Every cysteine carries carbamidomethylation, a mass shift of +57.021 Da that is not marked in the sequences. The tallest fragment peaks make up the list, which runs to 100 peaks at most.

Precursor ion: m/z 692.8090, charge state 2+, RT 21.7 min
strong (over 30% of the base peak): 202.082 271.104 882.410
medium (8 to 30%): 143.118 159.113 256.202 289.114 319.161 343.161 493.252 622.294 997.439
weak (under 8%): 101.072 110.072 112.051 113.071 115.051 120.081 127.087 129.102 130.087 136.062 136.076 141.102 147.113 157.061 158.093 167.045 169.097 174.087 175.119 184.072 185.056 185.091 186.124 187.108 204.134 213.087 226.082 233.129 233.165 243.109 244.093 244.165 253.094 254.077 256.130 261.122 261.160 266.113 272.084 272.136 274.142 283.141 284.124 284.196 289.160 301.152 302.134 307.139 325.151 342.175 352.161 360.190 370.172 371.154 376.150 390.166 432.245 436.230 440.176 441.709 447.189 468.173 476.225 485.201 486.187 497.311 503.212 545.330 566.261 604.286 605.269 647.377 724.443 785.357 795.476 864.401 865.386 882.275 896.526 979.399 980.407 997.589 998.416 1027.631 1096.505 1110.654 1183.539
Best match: SNSVDPYEGFNR
How sure: high
Formula: C59H85N17O22
Precursor error: -1.5 ppm
Cleavages seen: 10 of 11
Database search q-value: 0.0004
Observed mass: 1383.603 Da
Stretches of unproven order: S1-N2
Peak assignments: F immonium = 120.081 | Y immonium = 136.076 | y1-NH3 = 158.093 | internal SV-CO = 159.113 | internal SV-H2O = 169.097 | a2 = 174.087 | y1 = 175.119 | b2-H2O = 184.072 | b2-NH3 = 185.056 | internal DP-CO = 185.091 | internal SV = 187.108 | b2 = 202.082 | internal DP = 213.087 | a3 = 261.122 | b3-H2O = 271.104 | y2-NH3 = 272.136 | internal NSV-H2O = 283.141 | internal SVD-H2O = 284.124 | b3 = 289.114 | y2 = 289.160 | internal NSV = 301.152 | internal SVD = 302.134 | b4-H2O = 370.172 | b4-NH3 = 371.154 | internal DPY = 376.150 | internal PYE = 390.166 | y3 = 436.230 | y7++ = 441.709 | internal PYEG = 447.189 | y4-NH3 = 476.225 | b5-H2O = 485.201 | b5-NH3 = 486.187 | y4 = 493.252 | b5 = 503.212 | y5-H2O = 604.286 | y5-NH3 = 605.269 | y5 = 622.294 | y6 = 785.357 | y7-H2O = 864.401 | y7-NH3 = 865.386 | y7 = 882.410 | y8-NH3 = 980.407 | y8 = 997.439 | y9 = 1096.505 | y10 = 1183.539

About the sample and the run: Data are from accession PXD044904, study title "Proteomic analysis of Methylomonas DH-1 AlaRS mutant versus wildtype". The analysed material came from Methylomonas sp. Sample details: strain: DH-1; material: cells; medium: nitrate mineral salts medium with 20% methane. The sample was digested using trypsin. For these measurements the instrument was Q Exactive Plus and fragmentation was done by HCD.